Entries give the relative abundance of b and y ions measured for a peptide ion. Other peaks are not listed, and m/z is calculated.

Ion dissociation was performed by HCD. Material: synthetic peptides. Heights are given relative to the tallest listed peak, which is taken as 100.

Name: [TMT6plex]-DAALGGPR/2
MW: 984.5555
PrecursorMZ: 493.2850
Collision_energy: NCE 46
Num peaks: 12
175.119 100 y(1)
272.172 14 y(2)
345.197 44 b(1)
386.215 13 y(4)
416.234 67 b(2)
487.271 96 b(3)
499.299 8 y(5)
570.336 16 y(6)
600.355 17 b(4)
641.373 69 y(7)
657.377 23 b(5)
714.398 15 b(6)

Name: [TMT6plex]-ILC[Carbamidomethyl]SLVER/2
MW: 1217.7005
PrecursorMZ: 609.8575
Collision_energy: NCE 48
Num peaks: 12
175.119 100 y(1)
304.162 10 y(2)
343.254 51 b(1)
403.230 5 y(3)
456.338 24 b(2)
516.314 3 y(4)
603.346 5 y(5)
616.369 23 b(3)
703.401 23 b(4)
763.377 4 y(6)
816.485 5 b(5)
876.461 5 y(7)

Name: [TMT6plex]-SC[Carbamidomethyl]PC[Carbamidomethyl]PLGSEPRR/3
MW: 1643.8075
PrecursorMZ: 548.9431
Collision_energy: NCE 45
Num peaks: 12
175.119 35 y(1)
214.640 10 y(3)(2+)
317.202 15 b(1)
428.273 9 y(3)
456.257 3 y(8)(2+)
477.233 100 b(2)
536.272 1 y(9)(2+)
574.286 2 b(3)
701.369 6 y(6)
734.316 16 b(4)
814.453 2 y(7)
911.506 4 y(8)

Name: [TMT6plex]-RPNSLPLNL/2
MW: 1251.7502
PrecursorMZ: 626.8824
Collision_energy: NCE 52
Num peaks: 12
132.102 16 y(1)
246.145 16 y(2)
342.703 100 b(4)(2+)
386.271 84 b(1)
399.245 28 b(5)(2+)
447.772 24 b(6)(2+)
483.324 8 b(2)
569.366 8 y(5)
597.367 28 b(3)
656.398 76 y(6)
684.399 56 b(4)
797.483 20 b(5)

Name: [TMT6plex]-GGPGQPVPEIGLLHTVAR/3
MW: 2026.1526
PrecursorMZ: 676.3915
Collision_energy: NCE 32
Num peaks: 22
175.119 2 y(1)
292.169 1 y(5)(2+)
344.213 5 b(2)
345.224 1 y(3)
433.764 2 y(8)(2+)
446.272 3 y(4)
490.306 5 y(9)(2+)
498.287 11 b(4)
583.331 9 y(5)
603.354 26 y(11)(2+)
626.346 100 b(5)
696.415 6 y(6)
723.399 2 b(6)
809.499 3 y(7)
822.467 23 b(7)
866.521 14 y(8)
979.605 8 y(9)
1048.562 2 b(9)
1108.647 3 y(10)
1205.700 71 y(11)
1304.769 1 y(12)
1401.821 1 y(13)

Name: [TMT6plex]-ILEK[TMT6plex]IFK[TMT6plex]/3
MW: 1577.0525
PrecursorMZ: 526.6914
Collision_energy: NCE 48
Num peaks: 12
343.254 100 b(1)
376.276 68 y(1)
456.338 47 b(2)
471.823 29 b(4)(2+)
497.347 19 y(4)(2+)
523.344 92 y(2)
528.365 17 b(5)(2+)
561.868 12 y(5)(2+)
585.381 52 b(3)
601.899 5 b(6)(2+)
618.410 31 y(6)(2+)
636.428 51 y(3)

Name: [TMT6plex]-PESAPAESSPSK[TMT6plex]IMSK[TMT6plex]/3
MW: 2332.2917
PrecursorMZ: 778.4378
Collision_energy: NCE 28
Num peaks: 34
376.276 37 y(1)
456.266 52 b(2)
463.308 33 y(2)
532.849 11 y(5)(2+)
543.298 54 b(3)
576.365 4 y(6)(2+)
594.348 42 y(3)
614.335 90 b(4)
624.891 71 y(7)(2+)
668.407 19 y(8)(2+)
707.432 32 y(4)
711.387 8 b(5)
711.923 34 y(9)(2+)
776.444 8 y(10)(2+)
782.425 22 b(6)
811.963 5 y(11)(2+)
813.941 33 b(12)(2+)
860.489 100 y(12)(2+)
870.483 19 b(13)(2+)
896.008 22 y(13)(2+)
911.467 29 b(7)
936.003 13 b(14)(2+)
939.524 28 y(14)(2+)
979.519 5 b(15)(2+)
998.499 16 b(8)
1004.045 8 y(15)(2+)
1064.690 6 y(5)
1085.531 28 b(9)
1151.722 8 y(6)
1248.775 29 y(7)
1422.839 9 y(9)
1551.882 5 y(10)
1622.919 4 y(11)
1719.972 14 y(12)

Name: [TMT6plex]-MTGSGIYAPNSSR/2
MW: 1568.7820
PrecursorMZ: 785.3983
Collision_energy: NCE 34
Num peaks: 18
175.119 54 y(1)
349.183 13 y(3)
361.211 83 b(1)
462.258 28 b(2)
519.280 22 b(3)
560.279 42 y(5)
606.312 21 b(4)
631.316 33 y(6)
663.333 48 b(5)
794.379 37 y(7)
907.463 13 y(8)
939.481 76 b(7)
964.485 23 y(9)
1010.518 100 b(8)
1051.517 12 y(10)
1108.538 43 y(11)
1209.586 89 y(12)
1395.678 16 b(12)

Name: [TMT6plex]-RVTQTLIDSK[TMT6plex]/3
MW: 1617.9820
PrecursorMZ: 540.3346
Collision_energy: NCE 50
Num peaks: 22
193.639 34 b(1)(2+)
243.174 3 b(2)(2+)
293.697 11 b(3)(2+)
357.727 26 b(4)(2+)
376.276 39 y(1)
386.271 20 b(1)
408.250 21 b(5)(2+)
463.308 100 y(2)
464.793 7 b(6)(2+)
485.340 3 b(2)
517.308 1 y(7)(2+)
521.335 1 b(7)(2+)
578.335 65 y(3)
578.848 3 b(8)(2+)
586.387 33 b(3)
691.419 21 y(4)
714.446 16 b(4)
804.503 3 y(5)
815.494 17 b(5)
928.578 6 b(6)
1041.662 1 b(7)
1156.689 4 b(8)

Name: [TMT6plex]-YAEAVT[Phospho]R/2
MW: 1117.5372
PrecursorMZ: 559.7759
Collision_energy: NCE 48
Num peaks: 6
175.119 57 y(1)
393.234 46 b(1)
464.271 43 b(2)
593.313 100 b(3)
664.350 41 b(4)
763.419 4 b(5)

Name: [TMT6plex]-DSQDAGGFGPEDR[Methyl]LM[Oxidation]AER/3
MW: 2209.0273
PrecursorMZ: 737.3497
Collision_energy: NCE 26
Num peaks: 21
175.119 37 y(1)
345.197 14 b(1)
403.221 60 y(6)(2+)
460.735 30 y(7)(2+)
602.293 6 y(10)(2+)
675.315 72 b(4)
704.338 5 y(12)(2+)
732.849 4 y(13)(2+)
746.352 8 b(5)
768.367 100 y(14)(2+)
788.365 4 b(13)(2+)
803.373 4 b(6)
825.881 4 y(15)(2+)
860.395 14 b(7)
918.425 3 b(15)(2+)
933.426 6 y(17)(2+)
1007.463 8 b(8)
1018.465 23 b(17)(2+)
1064.485 8 b(9)
1290.580 8 b(11)
1405.607 13 b(12)

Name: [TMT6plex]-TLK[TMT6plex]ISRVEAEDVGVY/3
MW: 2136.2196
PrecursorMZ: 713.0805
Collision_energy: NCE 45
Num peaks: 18
182.081 100 y(1)
281.150 10 y(2)
331.218 37 b(1)
401.284 30 b(3)(2+)
444.302 20 b(2)
457.826 25 b(4)(2+)
501.342 15 b(5)(2+)
579.392 18 b(6)(2+)
628.926 4 b(7)(2+)
693.448 21 b(8)(2+)
728.966 7 b(9)(2+)
793.488 23 b(10)(2+)
801.560 10 b(3)
851.001 86 b(11)(2+)
914.644 4 b(4)
929.046 2 b(13)(2+)
1001.676 3 b(5)
1456.925 2 b(9)